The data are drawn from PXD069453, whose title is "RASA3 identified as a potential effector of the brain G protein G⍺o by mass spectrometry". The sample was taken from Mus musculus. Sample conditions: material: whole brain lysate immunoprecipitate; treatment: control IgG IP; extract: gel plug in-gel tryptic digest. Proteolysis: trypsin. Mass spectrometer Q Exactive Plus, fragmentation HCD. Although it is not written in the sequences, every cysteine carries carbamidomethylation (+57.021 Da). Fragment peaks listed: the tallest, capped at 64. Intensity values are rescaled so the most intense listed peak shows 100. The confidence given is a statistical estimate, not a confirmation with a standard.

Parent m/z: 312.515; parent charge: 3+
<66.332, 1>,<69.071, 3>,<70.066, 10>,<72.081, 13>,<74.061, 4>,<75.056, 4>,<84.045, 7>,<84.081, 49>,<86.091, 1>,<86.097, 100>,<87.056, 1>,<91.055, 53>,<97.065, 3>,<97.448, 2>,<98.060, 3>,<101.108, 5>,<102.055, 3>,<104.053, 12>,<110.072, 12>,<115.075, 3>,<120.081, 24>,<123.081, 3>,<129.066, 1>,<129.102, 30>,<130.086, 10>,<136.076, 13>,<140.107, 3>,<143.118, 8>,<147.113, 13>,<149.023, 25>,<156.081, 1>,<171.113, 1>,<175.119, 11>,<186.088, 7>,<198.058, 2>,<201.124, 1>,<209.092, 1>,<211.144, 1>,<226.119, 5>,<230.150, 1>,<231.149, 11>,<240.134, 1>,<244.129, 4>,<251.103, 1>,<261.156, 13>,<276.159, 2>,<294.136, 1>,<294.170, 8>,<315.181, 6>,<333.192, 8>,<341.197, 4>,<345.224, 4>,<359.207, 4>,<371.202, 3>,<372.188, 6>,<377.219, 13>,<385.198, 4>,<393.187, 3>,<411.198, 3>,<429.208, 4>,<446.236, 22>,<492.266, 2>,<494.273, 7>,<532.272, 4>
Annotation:
147.113,y1 +K
74.061,y1^2+
261.156,y2 +N
446.236,y4 +GQ
230.150,b2 +KT
377.219,b3 +F
129.102,y1-H2O
130.086,y1-NH3
244.129,y2-NH3
371.202,y3-H2O
372.188,y3-NH3
429.208,y4-NH3
359.207,b3-H2O
101.108,a1
84.045,immonium Q-NH3
84.081,immonium K-NH3
86.097,immonium L/I
87.056,immonium N
120.081,immonium F
Top candidate: KTFLGQNK
P(correct): 99%
Bonds covered: 5 of 7 | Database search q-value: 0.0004 | Source protein: Protein RUFY3 (Rufy3, Q9D394) | Residues: 120-127 | Precursor neutral mass: 934.523 Da | Order not fixed by the main ion series: K1-T2, G5-Q6